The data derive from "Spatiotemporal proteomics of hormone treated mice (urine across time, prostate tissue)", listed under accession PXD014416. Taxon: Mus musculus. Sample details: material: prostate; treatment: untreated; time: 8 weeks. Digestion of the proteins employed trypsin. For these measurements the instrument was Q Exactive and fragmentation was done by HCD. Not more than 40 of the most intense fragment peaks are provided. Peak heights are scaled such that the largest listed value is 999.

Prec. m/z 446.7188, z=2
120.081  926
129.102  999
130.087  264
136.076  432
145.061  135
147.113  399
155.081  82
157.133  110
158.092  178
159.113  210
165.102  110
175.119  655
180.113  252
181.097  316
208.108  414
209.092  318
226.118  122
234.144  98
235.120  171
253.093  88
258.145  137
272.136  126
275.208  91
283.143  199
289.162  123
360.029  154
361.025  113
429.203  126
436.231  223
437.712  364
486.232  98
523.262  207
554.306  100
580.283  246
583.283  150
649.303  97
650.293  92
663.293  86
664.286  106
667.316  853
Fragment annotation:
y1 +R 175.12
y2 +N 289.16
y3 +F 436.23
y4 +S 523.26
y5 +G 580.28
y6 +S 667.32
b2 +QP 226.12
y1-NH3 158.09
y2-NH3 272.14
y6-H2O 649.30
y6-NH3 650.29
b2-H2O 208.11
b2-NH3 209.09
prec-H2O++ 437.71
SG internal 145.06
immonium F 120.08
Call: QPSGSFNR (confident, 99%)
Elemental formula: C37H57N13O13
Mass error: +3.5 ppm
Bond coverage: 6 of 7
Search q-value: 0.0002
Species: Mus musculus
Residues the ladder does not order: Q1-P2